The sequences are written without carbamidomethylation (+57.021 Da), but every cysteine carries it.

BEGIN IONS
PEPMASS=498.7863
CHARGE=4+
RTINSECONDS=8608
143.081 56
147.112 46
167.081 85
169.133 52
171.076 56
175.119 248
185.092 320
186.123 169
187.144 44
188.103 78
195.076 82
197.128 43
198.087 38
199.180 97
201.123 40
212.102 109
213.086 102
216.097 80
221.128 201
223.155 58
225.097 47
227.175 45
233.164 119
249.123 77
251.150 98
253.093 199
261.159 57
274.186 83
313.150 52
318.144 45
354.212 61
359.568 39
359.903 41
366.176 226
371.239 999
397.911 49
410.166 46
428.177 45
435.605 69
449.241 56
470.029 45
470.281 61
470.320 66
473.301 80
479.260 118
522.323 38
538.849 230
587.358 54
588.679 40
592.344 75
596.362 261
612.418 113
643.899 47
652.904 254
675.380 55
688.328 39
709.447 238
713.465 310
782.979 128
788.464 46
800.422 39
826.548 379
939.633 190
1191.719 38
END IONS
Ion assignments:
371.239 y3
826.548 y7
185.092 a2
713.465 y6
596.362 y10^2
652.904 y11^2
175.119 y1
709.447 y12^2
538.849 y9^2
366.176 IDH internal
221.128 TF-28 internal
253.093 DH internal
939.633 y8
186.123 y3^2
782.979 y13^2
233.164 FL-28 internal
479.260 LIDH internal
612.418 y5
212.102 PN internal
213.086 b2
251.150 HL internal
199.180 LI-28 internal
274.186 y2
195.076 b2-18
216.097 NT internal
473.301 y12^3
188.103 NT-28 internal
249.123 TF internal
435.605 y11^3
470.320 y8^2
354.212 y3-17
470.281 y16^4 M+1
223.155 HL-28 internal
261.159 FL internal
587.358 y10-18^2
313.150 PNT internal
169.133 PV-28 internal
397.911 y10^3
643.899 y11-18^2
225.097 DH-28 internal
410.166 b4-18
470.029 y16^4
227.175 LI internal
428.177 b4
197.128 PV internal
359.903 y9^3 M+1
688.328 b6
359.568 y9^3
198.087 NT-18 internal
522.323 y13^3
1191.719 y10
Proposed peptides: {"DPNTFLIDHLLTLKPVR": "secure, 99%"}
PTMs: none
Theoretical neutral mass: 1991.1204 Da
Error: -2.2 ppm
Share of listed intensity explained: 91%
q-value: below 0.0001
From protein: Eukaryotic translation initiation factor 3 subunit M (EIF3M, A0A671VKU3)
Location: 214-230
Protein's organism: Sparus aurata
Order taken from the database: N3-T4, L13-K14

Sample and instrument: Material from Sparus aurata was analysed. Sample conditions: material: skin mucus; treatment: hypoxia. Digestion of the proteins employed trypsin. Instrument = Q Exactive.